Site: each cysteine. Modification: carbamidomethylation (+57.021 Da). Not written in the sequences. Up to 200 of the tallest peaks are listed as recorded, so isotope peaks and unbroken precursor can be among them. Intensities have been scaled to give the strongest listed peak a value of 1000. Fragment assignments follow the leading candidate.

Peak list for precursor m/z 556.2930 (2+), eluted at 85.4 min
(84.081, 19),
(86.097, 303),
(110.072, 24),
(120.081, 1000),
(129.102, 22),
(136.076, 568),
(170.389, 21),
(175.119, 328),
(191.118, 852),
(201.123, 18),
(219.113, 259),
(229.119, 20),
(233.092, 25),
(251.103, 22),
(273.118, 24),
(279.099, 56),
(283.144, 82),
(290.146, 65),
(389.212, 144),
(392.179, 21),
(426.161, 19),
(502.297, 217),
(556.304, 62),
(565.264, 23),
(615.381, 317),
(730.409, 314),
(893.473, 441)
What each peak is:
m/z 175.119: y1
m/z 290.146: y2
m/z 389.212: y3
m/z 502.297: y4
m/z 615.381: y5
m/z 730.409: y6
m/z 893.473: y7
m/z 219.113: b2
m/z 273.118: y2-NH3
m/z 191.118: a2
m/z 201.123: internal-DL-CO
m/z 229.119: internal-DL
m/z 251.103: internal-YD-CO
m/z 279.099: internal-YD
m/z 392.179: internal-YDL
m/z 86.097: imm(L/I)
m/z 120.081: imm(F)
m/z 136.076: imm(Y)
Putative peptide: AFYDLLVDR
Estimated confidence: almost certain
Modified residues: none; Calculated monoisotopic mass: 1110.5710 Da; Mass error: +0.4 ppm; Cleavages seen: 7 of 8; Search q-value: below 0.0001; Neutral mass: 1110.571 Da; Residues the ladder does not order: A1-F2

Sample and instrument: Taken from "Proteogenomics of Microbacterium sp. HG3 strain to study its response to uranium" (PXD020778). Sample from Microbacterium sp. The sample: strain: HG3. Proteolysis was carried out with trypsin. Mass spectrometer: Q Exactive HF.